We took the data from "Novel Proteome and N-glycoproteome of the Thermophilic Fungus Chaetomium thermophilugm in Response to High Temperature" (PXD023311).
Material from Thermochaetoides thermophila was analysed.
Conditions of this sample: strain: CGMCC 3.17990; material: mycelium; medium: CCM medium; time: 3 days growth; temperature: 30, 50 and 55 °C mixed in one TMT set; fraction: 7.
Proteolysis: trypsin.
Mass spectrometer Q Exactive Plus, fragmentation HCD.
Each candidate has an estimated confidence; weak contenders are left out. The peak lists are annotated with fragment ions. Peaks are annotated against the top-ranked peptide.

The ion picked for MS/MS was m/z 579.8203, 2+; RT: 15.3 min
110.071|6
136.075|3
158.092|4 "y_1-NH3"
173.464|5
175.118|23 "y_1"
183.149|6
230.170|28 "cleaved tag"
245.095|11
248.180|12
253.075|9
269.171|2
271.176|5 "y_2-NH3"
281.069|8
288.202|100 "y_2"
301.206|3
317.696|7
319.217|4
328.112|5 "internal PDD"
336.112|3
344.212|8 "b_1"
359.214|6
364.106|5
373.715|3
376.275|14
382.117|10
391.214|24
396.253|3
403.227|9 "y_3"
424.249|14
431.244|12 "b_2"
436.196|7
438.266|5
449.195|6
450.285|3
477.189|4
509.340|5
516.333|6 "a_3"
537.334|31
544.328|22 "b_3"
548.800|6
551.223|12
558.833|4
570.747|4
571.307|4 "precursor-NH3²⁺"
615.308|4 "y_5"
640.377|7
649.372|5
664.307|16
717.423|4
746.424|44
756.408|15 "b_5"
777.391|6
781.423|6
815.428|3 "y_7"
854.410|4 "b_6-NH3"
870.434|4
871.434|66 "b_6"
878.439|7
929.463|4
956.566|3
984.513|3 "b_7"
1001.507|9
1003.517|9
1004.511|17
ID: (tmt)-NSLPDDIR (confidence 99%)
Modified residues: a TMT 6/10/11-plex tag on the N-terminus
Elemental formula: C46[13C]4H84N13[15N]O17
Calculated monoisotopic mass: 1157.6243 Da
Precursor mass error: +1.5 ppm
Matched intensity: 45%
Backbone bonds with an ion: 6 of 7
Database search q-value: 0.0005
Protein match: Eukaryotic translation initiation factor 6 (TIF6, G0S683)
Taxon: Chaetomium thermophilum
Measured neutral mass: 1157.626 Da